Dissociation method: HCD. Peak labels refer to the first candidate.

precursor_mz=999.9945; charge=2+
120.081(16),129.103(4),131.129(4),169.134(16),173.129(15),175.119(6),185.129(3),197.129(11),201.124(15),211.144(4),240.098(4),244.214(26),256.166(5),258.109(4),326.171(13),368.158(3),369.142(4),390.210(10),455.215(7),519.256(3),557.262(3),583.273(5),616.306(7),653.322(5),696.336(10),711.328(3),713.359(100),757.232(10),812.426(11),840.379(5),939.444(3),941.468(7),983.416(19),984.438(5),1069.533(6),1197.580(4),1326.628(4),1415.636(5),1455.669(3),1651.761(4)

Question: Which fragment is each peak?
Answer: y1 +R 175.119, y3 +TN 390.210, y4 +E 519.256, y5 +P 616.306, y6 +P 713.359, y7 +V 812.426, y8 +E 941.468, y9 +Q 1069.533, y10 +Q 1197.580, y11 +E 1326.628, y12 +E 1455.669, b2 +SI 201.124, y6-NH3 696.336, a2 173.129, PV-CO internal 169.134, PV internal 197.129, EQ-H2O internal 240.098, EQ internal 258.109, PVE internal 326.171, PVEE internal 455.215, PVEEQ internal 583.273, PVEEQQ internal 711.328, Imm-F 120.081

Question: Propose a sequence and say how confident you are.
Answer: SIFPVEEQQEVPPETNR
Estimated probability: 0.99

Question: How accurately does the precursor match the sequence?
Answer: The calculated value is m/z 999.9920, and the resulting error is +2.5 ppm.